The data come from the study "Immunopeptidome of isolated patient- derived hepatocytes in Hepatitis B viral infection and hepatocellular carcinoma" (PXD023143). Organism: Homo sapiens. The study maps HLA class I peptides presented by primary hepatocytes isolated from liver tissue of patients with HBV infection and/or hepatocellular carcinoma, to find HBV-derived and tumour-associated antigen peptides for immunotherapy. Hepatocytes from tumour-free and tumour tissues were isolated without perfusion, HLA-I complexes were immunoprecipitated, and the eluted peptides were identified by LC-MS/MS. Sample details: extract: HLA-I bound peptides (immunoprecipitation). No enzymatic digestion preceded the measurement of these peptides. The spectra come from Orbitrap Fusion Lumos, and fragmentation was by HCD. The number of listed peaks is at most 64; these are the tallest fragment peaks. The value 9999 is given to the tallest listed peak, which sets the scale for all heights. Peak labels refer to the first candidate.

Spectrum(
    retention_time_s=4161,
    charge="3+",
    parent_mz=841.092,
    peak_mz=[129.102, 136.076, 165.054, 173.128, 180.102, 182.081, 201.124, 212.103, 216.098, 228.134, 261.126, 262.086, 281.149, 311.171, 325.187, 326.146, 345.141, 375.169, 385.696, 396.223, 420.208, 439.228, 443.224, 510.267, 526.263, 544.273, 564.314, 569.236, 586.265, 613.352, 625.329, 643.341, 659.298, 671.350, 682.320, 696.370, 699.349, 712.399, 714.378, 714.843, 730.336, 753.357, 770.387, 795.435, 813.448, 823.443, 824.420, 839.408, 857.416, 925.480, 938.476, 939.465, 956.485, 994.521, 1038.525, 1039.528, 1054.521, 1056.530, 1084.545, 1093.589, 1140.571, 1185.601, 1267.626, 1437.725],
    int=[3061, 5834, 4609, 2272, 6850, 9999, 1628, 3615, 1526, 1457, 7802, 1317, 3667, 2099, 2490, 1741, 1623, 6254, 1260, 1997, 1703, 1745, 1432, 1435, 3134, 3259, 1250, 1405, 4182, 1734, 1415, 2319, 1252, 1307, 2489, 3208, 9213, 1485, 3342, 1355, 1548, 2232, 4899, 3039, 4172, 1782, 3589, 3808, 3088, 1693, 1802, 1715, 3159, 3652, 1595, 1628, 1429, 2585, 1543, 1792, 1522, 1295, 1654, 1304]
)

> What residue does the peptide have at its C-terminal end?
Residue: tyrosine (Y).

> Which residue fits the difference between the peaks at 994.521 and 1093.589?
Gap: 99.068 | Match: valine (V) | Residue mass: 99.068

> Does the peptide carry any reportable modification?
The answer is yes: oxidation on M2.

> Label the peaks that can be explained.
Y immonium at 136.076; internal TV-28 at 173.128; y1 at 182.081; internal TV at 201.124; internal NP at 212.103; internal TN at 216.098; internal NI at 228.134; b2 at 261.126; internal M[+15.9949]N at 262.086; y2 at 281.149; b3-64 at 311.171; internal PNI at 325.187; internal NPN at 326.146; internal TNE at 345.141; b3 at 375.169; internal PNIA at 396.223; internal NPNI at 439.228; internal VQTN at 443.224; b5-17 at 569.236; b5 at 586.265; a6 at 671.350; b6-17 at 682.320; b6 at 699.349; b7-17 at 753.357; b7 at 770.387; y7 at 824.420; b8-18 at 839.408; b8 at 857.416; b9-18 at 938.476; b9-17 at 939.465; b9 at 956.485; y9 at 994.521; b10 at 1084.545; y10 at 1093.589; b11 at 1185.601; y13 at 1437.725

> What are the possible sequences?
LM[+15.9949]NPNIASVQTNEVGLKQADTVY
Match confidence: 0.99
Alternative assignments: none in contention

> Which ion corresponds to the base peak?
At m/z 182.081 the ion is y1, which denotes the last residue (Y), charge 1+.

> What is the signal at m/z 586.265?
m/z 586.265 = b5; the first 5 residues (LMNPN), charge 1+.

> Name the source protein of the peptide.
Carbamoyl-phosphate synthase [ammonia], mitochondrial (CPS1, P31327), residues 461 to 483.